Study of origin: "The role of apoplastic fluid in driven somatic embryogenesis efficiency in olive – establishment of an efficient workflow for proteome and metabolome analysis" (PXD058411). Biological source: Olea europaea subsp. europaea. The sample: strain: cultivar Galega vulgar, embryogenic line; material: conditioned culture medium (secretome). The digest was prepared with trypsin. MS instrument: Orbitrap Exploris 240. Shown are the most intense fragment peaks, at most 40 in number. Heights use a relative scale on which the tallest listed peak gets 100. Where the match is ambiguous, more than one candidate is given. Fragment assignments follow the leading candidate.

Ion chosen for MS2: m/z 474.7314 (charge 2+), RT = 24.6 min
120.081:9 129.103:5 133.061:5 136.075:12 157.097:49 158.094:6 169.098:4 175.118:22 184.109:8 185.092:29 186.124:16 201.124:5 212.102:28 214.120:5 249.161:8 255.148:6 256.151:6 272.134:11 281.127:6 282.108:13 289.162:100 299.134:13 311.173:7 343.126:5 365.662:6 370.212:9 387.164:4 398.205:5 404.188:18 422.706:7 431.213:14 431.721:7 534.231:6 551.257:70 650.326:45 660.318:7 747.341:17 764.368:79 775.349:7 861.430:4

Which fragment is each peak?
y(1) +R	175.12
y(2) +N	289.16
y(3) +D	404.19
y(4) +F	551.26
y(5) +V	650.33
y(6) +N	764.37
y(7) 2+ +P	431.21
b(2) +SP	185.09
b(3) +N	299.13
b(4) +V	398.21
y(1)-NH3	158.09
y(2)-NH3	272.13
y(3)-NH3	387.16
y(4)-NH3	534.23
y(6)-NH3	747.34
b(3)-H2O	281.13
b(3)-NH3	282.11
a(2)	157.10
internal PN-CO	184.11
internal NV-CO	186.12
internal PN	212.10
internal NV	214.12
internal PNV	311.17
Imm-F	120.08

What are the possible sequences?
SPNVFDNR, high, 99%